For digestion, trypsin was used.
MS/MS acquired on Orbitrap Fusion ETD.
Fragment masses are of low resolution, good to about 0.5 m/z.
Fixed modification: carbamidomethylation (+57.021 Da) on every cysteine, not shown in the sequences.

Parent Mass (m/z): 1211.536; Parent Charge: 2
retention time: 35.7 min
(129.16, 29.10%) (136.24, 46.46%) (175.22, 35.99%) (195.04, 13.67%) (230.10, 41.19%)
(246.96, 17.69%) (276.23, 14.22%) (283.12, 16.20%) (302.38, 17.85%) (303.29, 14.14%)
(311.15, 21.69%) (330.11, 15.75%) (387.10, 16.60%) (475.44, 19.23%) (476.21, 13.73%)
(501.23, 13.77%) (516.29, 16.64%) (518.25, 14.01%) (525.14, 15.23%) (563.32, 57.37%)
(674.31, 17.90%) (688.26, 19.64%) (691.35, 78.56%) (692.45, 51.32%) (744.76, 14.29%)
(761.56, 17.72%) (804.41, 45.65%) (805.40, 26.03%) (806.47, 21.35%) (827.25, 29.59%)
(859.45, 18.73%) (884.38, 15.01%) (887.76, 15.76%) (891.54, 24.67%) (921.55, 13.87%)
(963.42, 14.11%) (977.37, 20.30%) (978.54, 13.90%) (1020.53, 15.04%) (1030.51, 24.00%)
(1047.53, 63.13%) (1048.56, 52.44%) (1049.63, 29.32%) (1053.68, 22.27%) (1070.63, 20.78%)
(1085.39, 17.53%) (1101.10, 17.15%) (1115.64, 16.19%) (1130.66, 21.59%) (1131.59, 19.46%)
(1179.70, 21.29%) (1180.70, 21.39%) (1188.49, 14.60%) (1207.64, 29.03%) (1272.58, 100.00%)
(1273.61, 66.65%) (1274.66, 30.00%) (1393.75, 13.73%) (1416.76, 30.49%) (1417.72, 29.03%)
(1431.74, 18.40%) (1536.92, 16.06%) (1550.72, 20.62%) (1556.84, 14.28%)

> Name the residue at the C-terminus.
Lysine (K)

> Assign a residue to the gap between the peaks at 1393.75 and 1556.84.
The separation is 163.09, consistent with tyrosine (Y) at residue mass 163.06.

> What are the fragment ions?
y6 691.35 | y8 +DD 921.55 | y11 +GTK 1207.64 | y13 +SV 1393.75 | y14 +Y 1556.84 | b2 +YM(+15.99) 311.15 | b10 1272.58 | y1-H2O 129.16 | y6-NH3 674.31 | y18-H2O 2+ 1047.53 | a2 283.12 | b10 M+1 1273.61

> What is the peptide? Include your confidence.
YM(+15.99)YDNYYSVGTKDDPYAGRK
How sure: 99%

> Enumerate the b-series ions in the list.
b2 and b10.

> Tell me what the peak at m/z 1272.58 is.
Ion b10 is the peak at m/z 1272.58: the first 10 residues (YMYDNYYSVG), charge 1+.